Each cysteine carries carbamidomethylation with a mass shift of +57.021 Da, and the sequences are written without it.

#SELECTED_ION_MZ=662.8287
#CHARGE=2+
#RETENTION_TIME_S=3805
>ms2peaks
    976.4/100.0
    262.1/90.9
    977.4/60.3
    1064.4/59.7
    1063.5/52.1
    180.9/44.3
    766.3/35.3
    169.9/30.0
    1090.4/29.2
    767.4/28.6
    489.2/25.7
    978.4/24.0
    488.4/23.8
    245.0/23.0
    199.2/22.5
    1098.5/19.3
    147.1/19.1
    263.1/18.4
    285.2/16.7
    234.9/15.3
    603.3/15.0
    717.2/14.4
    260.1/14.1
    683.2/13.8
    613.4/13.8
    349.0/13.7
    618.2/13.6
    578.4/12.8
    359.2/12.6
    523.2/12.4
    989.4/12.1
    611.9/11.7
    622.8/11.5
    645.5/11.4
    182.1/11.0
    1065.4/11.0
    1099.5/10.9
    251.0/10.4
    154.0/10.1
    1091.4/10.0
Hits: {"NM(ox)SPLYDEVLK": "confident"}
Modifications: oxidation on M2; Monoisotopic mass: 1323.6381 Da; Precursor mass error: +3.6 ppm; Cleavages seen: 7 of 10; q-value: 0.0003; Protein: Cysteine desulfurase IscS (iscS, D6GRC9); Neutral mass: 1323.643 Da; Residues whose order the peaks leave open: N1-M2, P4-L5, D7-E8
What each peak is:
| m/z | ion |
|---|---|
| 147.1 | y1 |
| 245.0 | b2-NH3 |
| 260.1 | y2 |
| 262.1 | b2 |
| 349.0 | b3 |
| 359.2 | y3 |
| 489.2 | y8^2 |
| 603.3 | y5 |
| 766.3 | y6 |
| 976.4 | y8 |
| 977.4 | y8 13C |
| 1063.5 | y9 |

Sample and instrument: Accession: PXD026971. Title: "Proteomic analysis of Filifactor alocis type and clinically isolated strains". The biological material was derived from Filifactor alocis. Sample conditions: material: cells; medium: fastidious anaerobe agar; time: 3 days; extract: tryptic digest (PreOmics iST). Proteolytic enzyme: trypsin. The fragmentation method was HCD, and the measurements were made on Orbitrap Fusion. Fragments were measured at unit resolution, so match them within 0.5 m/z.